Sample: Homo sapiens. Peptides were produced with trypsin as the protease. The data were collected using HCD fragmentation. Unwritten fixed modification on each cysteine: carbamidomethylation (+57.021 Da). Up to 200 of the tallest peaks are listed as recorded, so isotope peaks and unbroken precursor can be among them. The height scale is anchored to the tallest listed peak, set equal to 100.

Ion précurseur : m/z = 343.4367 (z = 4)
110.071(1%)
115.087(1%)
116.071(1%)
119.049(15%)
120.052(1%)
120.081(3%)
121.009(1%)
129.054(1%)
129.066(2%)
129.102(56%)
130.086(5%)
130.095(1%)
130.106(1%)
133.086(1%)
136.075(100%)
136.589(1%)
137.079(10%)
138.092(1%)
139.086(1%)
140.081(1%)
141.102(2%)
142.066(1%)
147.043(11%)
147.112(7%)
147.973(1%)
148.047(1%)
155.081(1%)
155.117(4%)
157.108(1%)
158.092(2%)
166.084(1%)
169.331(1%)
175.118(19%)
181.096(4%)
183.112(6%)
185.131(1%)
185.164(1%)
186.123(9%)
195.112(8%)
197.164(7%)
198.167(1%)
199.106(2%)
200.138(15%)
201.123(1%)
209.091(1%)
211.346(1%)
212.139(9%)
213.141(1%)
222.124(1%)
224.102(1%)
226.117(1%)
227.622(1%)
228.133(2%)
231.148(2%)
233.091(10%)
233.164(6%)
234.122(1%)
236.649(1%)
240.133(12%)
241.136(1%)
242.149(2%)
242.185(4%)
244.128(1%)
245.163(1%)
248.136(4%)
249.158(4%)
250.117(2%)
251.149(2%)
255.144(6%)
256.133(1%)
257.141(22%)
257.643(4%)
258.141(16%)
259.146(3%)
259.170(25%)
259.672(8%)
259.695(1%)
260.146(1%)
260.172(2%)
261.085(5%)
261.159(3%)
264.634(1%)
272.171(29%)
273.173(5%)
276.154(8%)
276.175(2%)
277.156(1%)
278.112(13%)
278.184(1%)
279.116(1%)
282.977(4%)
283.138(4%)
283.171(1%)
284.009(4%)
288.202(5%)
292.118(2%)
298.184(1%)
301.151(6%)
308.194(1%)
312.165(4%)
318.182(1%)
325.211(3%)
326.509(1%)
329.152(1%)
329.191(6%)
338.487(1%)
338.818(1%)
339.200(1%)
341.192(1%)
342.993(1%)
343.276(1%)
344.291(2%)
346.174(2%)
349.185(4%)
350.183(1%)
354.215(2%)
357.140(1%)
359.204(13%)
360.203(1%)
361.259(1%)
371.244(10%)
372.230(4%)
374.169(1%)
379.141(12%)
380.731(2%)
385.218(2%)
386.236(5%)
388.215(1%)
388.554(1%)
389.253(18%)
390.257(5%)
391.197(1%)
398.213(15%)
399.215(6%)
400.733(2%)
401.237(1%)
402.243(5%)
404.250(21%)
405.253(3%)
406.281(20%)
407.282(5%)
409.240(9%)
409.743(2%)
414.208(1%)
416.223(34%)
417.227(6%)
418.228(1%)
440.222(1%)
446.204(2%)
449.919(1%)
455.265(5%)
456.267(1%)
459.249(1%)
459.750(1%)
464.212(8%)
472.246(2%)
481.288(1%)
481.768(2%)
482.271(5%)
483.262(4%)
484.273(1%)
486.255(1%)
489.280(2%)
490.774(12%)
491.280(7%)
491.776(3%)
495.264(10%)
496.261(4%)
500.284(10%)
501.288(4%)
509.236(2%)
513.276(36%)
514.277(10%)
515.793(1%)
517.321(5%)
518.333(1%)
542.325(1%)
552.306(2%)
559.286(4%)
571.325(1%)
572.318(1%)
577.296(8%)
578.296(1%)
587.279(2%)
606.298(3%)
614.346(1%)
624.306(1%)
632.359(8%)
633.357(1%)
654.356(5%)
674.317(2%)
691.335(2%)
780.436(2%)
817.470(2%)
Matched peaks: y1 +K (147.112) | y2 +E (276.154) | y3 +K (404.250) | y4(2+) +I (259.170) | y5 +D (632.359) | y6(2+) +K (380.731) | y7 +G (817.470) | y7(2+) (409.240) | y8(2+) +Y (490.774) | b2 +YN (278.112) | b3 +L (391.197) | y1-H2O (129.102) | y1-NH3 (130.086) | y2-H2O (258.141) | y3-H2O (386.236) | y5-H2O (614.346) | y8-H2O(2+) (481.768) | b2-NH3 (261.085) | b3-NH3 (374.169) | a2 (250.117) | int. GKD (301.151) | int. YGK (349.185) | int. YGKD (464.212) | int. DIKE (486.255) | Y immonium (136.075) | y1-H2O iso1 (130.106) | Y immonium iso1 (137.079) | y2-H2O iso1 (259.146) | y4(2+) iso1 (259.672) | y4(2+) iso2 (260.172) | y2 iso1 (277.156) | b2 iso1 (279.116) | y3 iso1 (405.253) | y7(2+) iso1 (409.743) | y8(2+) iso1 (491.280) | y5 iso1 (633.357)
Putative peptide: YNLYGKDIKEK
Est. probability: 0.99
Lower-ranked matches: none
Modified residues: none | Precursor error: -4.7 ppm | Bonds covered: 9 of 10 | Protein: Glutathione S-transferase A2 (GSTA2, P09210) | Precursor neutral mass: 1369.718 Da | Residues the ladder does not order: Y1-N2
Probable second peptide in the scan: KFLQPGSPR, 3+, precursor 343.86. Ions: y1 (175.118) | y2 (272.171) | y3 (359.204) | b3 (389.253) | y4 (416.223) | y5 (513.276)